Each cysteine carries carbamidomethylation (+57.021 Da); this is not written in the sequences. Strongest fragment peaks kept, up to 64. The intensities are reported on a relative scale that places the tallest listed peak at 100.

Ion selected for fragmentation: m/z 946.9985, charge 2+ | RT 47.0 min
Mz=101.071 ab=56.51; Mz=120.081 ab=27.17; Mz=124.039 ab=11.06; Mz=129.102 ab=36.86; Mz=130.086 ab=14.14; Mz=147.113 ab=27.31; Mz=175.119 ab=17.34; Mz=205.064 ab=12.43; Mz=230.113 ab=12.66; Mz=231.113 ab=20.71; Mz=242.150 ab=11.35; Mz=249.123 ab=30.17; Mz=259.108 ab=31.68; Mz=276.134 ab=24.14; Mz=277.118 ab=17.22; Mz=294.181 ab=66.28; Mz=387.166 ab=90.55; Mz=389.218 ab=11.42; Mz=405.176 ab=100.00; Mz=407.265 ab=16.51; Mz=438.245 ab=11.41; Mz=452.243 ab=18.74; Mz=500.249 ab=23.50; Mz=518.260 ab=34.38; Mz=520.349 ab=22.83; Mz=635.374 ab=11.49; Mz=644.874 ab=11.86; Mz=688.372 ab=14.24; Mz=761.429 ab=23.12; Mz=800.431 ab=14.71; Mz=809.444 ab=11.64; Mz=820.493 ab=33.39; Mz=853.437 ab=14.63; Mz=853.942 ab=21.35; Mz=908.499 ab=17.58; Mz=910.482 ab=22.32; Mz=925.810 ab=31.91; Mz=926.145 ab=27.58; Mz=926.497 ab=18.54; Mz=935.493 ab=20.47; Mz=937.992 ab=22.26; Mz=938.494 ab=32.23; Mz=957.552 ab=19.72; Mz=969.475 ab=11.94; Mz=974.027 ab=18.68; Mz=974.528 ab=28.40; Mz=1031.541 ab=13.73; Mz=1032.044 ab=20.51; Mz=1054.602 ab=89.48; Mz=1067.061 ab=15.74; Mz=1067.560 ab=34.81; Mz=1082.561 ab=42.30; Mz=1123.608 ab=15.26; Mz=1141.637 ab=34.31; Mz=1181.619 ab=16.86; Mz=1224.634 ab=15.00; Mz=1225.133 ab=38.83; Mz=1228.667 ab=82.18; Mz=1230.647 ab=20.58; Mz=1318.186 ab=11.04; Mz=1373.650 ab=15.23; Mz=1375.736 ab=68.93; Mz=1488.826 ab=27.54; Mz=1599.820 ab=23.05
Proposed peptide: EFQLFSSPHGKDLLFK (0.99)
Modifications: none; Elemental formula: C90H133N21O24; Calculated monoisotopic mass: 1891.9832 Da; Precursor mass error: -0.4 ppm; Explained intensity: 64%; Bond coverage: 13 of 15; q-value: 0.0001; Source protein: Serotransferrin (TF, P02787); Location: 300-315
Annotated peaks: 147.11 y1, 294.18 y2, 407.27 y3, 520.35 y4, 635.37 y5, 820.49 y7, 957.55 y8, 1054.60 y9, 1141.64 y10, 1228.67 y11, 1375.74 y12, 688.37 y12^2+, 1488.83 y13, 277.12 b2, 405.18 b3, 518.26 b4, 1373.65 b12, 1599.82 b14, 129.10 y1-H2O, 130.09 y1-NH3, 800.43 y14-NH3^2+, 259.11 b2-H2O, 387.17 b3-H2O, 500.25 b4-H2O, 249.12 a2, 937.99 precursor-H2O^2+, 938.49 precursor-NH3^2+, 242.15 int. QL, 276.13 int. FQ, 389.22 int. FQL, 101.07 Q immonium, 120.08 F immonium

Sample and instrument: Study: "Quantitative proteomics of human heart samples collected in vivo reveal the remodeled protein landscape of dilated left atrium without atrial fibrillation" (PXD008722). Biological source: Homo sapiens. Conditions of this sample: material: right atrium biopsy; clinical group: mitral valve regurgitation; fraction: 5. Digestion: trypsin. Measured on Q Exactive (HCD).